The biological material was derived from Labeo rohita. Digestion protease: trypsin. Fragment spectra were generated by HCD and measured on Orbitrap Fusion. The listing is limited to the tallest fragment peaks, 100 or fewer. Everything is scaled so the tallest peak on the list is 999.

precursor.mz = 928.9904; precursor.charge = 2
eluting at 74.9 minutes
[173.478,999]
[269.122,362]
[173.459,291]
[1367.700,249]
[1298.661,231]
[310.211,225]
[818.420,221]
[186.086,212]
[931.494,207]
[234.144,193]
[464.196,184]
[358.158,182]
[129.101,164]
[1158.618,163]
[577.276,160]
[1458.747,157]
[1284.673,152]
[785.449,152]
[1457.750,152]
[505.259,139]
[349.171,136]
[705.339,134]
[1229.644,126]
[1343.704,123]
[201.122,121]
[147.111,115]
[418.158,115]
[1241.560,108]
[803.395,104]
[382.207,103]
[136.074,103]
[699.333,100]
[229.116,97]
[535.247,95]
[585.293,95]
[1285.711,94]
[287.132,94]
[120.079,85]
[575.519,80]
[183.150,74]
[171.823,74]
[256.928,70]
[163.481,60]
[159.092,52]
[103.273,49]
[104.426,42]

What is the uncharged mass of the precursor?
A neutral mass of 1855.966 Da follows from (m/z − 1.00728) × 2.

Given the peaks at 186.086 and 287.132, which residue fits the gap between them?
A difference of 101.046 is observed; it matches threonine (T), residue mass 101.048.

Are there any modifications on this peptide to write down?
Yes, it carries deamidation on N15.

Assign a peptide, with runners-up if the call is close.
NATINNANILLQIDN[Deamidated]SK
Estimated confidence: very high, 99%
Competing matches: none close

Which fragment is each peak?
y(1) 147.111; y(2) 234.144; y(3) 349.171; y(4) 464.196; y(5) 577.276; y(6) 705.339; y(7) 818.420; y(8) 931.494; y(10) 1158.618; y(11) 1229.644; y(12) 1343.704; y(13) 1457.750; b(2) 186.086; b(3) 287.132; b(7) 699.333; y(1)-H2O 129.101; b(3)-H2O 269.122; b(4)-H2O 382.207; y(13) isotope 1458.747

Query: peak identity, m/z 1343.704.
m/z 1343.704 is assigned as y(12), that is, the last 12 residues (NANILLQIDNSK), charge 1+.

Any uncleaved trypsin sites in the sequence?
No missed sites.